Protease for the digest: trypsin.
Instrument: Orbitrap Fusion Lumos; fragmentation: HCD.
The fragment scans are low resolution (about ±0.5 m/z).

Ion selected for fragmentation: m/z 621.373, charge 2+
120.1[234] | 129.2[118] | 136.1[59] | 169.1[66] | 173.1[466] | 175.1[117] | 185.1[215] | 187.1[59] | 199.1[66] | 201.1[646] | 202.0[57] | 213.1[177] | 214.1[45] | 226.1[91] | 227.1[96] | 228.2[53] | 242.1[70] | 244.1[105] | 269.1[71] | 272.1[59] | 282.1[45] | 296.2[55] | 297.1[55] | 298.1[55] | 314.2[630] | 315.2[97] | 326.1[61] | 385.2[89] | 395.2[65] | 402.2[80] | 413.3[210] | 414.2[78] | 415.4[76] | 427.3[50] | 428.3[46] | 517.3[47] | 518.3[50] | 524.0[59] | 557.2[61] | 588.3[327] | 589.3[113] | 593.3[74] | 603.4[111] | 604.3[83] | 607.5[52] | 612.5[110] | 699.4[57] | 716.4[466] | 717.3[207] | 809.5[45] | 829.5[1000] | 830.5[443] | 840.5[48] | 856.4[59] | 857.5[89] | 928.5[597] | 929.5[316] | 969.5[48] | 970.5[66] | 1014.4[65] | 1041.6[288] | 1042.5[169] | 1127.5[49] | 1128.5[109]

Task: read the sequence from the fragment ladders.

In neutral form, the 2+ precursor at m/z 621.373 has a mass of 1240.731 Da.

Starting from water plus a proton (19.018), the y series reads from the C-terminus:
y1 175.1: +156.1 = R
y3 402.2: +227.1 = tentatively A + R, or K/Q + V, or L/I + N, order unknown
y4 588.3: +186.1 = W
y5 716.4: +128.1 = K/Q
y6 829.5: +113.1 = L/I
y7 928.5: +99.0 = V
y8 1041.6: +113.1 = L/I
Whole peptide (MH+) minus the last y ion: 200.1 = tentatively A + E, or L/I + S, or T + V, order unknown

b ions read from the N-terminal end; the starting point is a proton (1.007):
b2 201.1: +200.1 = tentatively A + E, or L/I + S, or T + V, order unknown
b3 314.2: +113.1 = L/I
b4 413.3: +99.1 = V
b? 840.5: +427.2 = unidentified residues
Last b -> MH+ - H2O (whole peptide): 383.2 = unidentified residues

Sequence with mass gaps: <gap 200.1>LVL(K/Q)W<gap 227.1>R. Leu and Ile weigh the same, so both are written L.

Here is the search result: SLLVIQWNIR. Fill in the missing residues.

200.1: SL, 200.116 by calculation
227.1: NI, 227.127 by calculation
Calculated mass 1240.729 Da; observed 1240.731 Da.

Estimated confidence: 99%
Ions assigned: 173.1 -> a2 | 175.1 -> y1 | 201.1 -> b2 | 296.2 -> b3-H2O | 314.2 -> b3 | 385.2 -> y3-NH3 or a4 | 395.2 -> b4-H2O | 402.2 -> y3 | 413.3 -> b4 | 414.2 -> b4 13C | 588.3 -> y4 | 589.3 -> y4 13C | 612.5 -> p-H2O^2+ | 699.4 -> y5-NH3 | 716.4 -> y5 | 717.3 -> y5 13C | 829.5 -> y6 | 830.5 -> y6 13C | 840.5 -> b7 | 928.5 -> y7 | 929.5 -> y7 13C | 1041.6 -> y8 | 1042.5 -> y8 13C